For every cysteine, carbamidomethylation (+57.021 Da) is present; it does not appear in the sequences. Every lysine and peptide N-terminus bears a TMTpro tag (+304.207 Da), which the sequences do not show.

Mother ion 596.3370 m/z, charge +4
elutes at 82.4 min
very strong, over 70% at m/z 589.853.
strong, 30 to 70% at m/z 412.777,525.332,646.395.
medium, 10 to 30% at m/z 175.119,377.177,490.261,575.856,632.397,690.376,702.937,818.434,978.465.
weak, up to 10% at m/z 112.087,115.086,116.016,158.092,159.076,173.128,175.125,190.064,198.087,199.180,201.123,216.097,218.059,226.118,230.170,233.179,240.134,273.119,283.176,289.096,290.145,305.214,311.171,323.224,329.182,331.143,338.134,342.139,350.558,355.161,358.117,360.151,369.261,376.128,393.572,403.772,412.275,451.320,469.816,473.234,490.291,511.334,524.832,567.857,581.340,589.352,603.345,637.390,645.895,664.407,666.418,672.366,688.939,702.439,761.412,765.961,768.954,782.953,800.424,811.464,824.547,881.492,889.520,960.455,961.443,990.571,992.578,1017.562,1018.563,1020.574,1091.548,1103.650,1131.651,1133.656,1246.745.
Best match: KSPQELLCGASLISDR
Match confidence: confident, 99%
Competing matches: none in contention
PTMs: only the fixed ones | Elemental formula: C90[13C]14H178N24[15N]4O32S | Monoisotopic mass: 2381.3234 Da | Error: -1.9 ppm | Explained intensity: 79% | Bond coverage: 14 of 15 | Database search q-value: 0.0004 | Neutral mass: 2381.319 Da | Stretches of unproven order: P3-Q4
Peak identities: y1+ at 175.119; y2+ at 290.145; y3+ at 377.177; y4+ at 490.261; y5+ at 603.345; y6+ at 690.376; y7+ at 761.412; y8+ at 818.434; y9+ at 978.465; y10+ at 1091.548; b1++ at 369.261; b2+ at 824.547; b2++ at 412.777; b4++ at 525.332; b5++ at 589.853; b6++ at 646.395; b7++ at 702.937; b8++ at 782.953; b9++ at 811.464; y1-NH3+ at 158.092; y2-NH3+ at 273.119; y3-NH3+ at 360.151; y4-NH3+ at 473.234; y6-H2O+ at 672.366; y8-H2O+ at 800.424; y9-H2O+ at 960.455; y9-NH3+ at 961.443; b2-H2O++ at 403.772; b5-NH3++ at 581.340; b6-H2O++ at 637.390; b11-H2O++ at 881.492; int. AS at 159.076; int. SL-CO at 173.128; int. CG-CO at 190.064; int. GAS-H2O at 198.087; int. SL at 201.123; int. GAS at 216.097; int. CG at 218.059; int. PQ at 226.118; int. CGA at 289.096; int. GASL at 329.182; int. LCG at 331.143; int. PQE at 355.161; int. CGAS at 376.128; immonium R-NH3 at 112.087; whole tag at 305.214

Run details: The sample is from Homo sapiens. Digest: trypsin. Instrument: Orbitrap Exploris 480; fragmentation: HCD.